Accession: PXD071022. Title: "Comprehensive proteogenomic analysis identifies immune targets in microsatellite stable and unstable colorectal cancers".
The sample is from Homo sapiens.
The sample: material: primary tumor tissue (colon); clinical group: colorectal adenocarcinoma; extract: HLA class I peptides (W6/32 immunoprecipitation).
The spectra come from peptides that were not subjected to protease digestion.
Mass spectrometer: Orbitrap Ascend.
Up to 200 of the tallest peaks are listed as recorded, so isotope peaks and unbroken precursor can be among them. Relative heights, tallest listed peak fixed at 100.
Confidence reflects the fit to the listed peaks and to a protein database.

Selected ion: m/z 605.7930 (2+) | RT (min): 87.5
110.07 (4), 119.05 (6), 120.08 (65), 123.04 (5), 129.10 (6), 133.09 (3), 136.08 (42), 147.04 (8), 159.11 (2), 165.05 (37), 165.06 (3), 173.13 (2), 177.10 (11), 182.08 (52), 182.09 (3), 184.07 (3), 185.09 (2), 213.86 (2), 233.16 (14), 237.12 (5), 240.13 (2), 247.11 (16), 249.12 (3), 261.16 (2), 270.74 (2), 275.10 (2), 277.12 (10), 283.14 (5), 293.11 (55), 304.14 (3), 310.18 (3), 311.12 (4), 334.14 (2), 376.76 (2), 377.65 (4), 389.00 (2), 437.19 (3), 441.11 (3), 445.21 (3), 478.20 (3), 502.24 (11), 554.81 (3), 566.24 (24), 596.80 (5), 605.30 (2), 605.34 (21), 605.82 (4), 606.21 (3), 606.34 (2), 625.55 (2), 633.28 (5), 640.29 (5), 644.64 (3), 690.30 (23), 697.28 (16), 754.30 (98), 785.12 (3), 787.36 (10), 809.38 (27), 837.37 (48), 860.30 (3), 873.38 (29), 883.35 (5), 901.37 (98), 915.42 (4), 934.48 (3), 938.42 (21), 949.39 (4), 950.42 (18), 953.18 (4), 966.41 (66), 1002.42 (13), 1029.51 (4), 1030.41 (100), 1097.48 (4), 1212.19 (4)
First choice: LFYFSNEKY (prob. 0.99)
Formula: C60H79N11O16; Calculated mass: 1209.5706 Da; Share of listed intensity explained: 21%; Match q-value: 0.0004; Protein match: Translocating chain-associated membrane protein 1 (TRAM1, Q15629); Residues the ladder does not order: S5-E7
Fragment ions: imm(F) 120.08; y1+ 182.08; imm(Y) 136.08; y7+ 950.42; a2+ 233.16; y6+ 787.36; y5+ 640.29; parent-H2O++ 596.80; y8+ 1097.48; b8+ 1029.51; y2+ 310.18; b2+ 261.16
Likely interfering peptide: RM[Oxidation]FDMGFEY, 2+, precursor 606.25. Ions: b2+ 304.14; y2+ 311.12; b4+ 566.24; b5+ 697.28; b6+ 754.30; b7+ 901.37; b8+ 1030.41